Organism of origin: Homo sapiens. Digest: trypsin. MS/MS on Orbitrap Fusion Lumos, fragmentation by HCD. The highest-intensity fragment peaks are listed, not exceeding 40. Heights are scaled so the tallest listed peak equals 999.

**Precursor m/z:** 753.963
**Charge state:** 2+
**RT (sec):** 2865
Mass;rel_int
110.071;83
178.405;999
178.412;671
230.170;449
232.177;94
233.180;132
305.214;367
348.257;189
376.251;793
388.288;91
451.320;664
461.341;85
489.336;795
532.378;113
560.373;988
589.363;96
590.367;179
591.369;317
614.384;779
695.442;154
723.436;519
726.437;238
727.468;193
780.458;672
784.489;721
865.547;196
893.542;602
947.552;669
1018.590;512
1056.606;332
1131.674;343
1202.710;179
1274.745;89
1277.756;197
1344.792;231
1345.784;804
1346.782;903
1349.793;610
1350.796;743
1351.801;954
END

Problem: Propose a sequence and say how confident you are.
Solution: [TMTpro]-ALAYGIYK[TMTpro] - near certain

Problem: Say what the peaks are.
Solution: tag ion at 305.214; a1+ at 348.257; b1+ at 376.251; y1+ at 451.320; a2+ at 461.341; b2+ at 489.336; a3+ at 532.378; b3+ at 560.373; y2+ at 614.384; a4+ at 695.442; b4+ at 723.436; y3+ at 727.468; b5+ at 780.458; y4+ at 784.489; a6+ at 865.547; b6+ at 893.542; y5+ at 947.552; y6+ at 1018.590; b7+ at 1056.606; y7+ at 1131.674